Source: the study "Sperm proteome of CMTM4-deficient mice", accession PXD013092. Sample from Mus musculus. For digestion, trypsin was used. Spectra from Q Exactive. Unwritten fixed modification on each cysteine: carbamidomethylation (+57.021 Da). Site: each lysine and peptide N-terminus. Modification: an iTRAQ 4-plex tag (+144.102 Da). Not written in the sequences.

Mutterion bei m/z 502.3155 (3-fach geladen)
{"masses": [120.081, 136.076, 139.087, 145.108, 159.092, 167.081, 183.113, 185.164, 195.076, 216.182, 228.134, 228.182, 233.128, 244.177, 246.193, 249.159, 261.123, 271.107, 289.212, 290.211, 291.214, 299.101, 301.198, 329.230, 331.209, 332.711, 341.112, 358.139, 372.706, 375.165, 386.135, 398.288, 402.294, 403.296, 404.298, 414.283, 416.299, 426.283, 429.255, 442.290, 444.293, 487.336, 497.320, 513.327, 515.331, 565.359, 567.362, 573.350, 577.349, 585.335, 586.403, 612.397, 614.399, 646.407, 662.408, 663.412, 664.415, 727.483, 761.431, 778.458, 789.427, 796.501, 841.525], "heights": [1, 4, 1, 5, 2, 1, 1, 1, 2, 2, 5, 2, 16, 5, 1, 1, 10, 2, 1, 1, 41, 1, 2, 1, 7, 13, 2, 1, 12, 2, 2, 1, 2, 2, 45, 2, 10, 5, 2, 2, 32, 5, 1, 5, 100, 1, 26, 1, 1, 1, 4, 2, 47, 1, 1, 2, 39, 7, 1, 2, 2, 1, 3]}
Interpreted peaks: 291.214 y1 +K | 404.298 y2 +I | 567.362 y3 +Y | 664.415 y4 +P | 332.711 y4^2+ | 778.458 y5 +N | 244.177 b1 +V | 331.209 b2 +S | 444.293 b3 +L | 515.331 b4 +A | 614.399 b5 +V | 727.483 b6 +L | 841.525 b7 +N | 646.407 y4-H2O | 761.431 y5-NH3 | 426.283 b3-H2O | 497.320 b4-H2O | 216.182 a1 | 416.299 a3 | 487.336 a4 | 586.403 a5 | 228.134 internal-LN | 233.128 internal-PY-CO | 261.123 internal-PY | 375.165 internal-NPY | 136.076 imm(Y) | 145.108 whole tag
Possible sequences:
1) VSLAVLNPYIK [near certain]
Modifications: only the fixed ones
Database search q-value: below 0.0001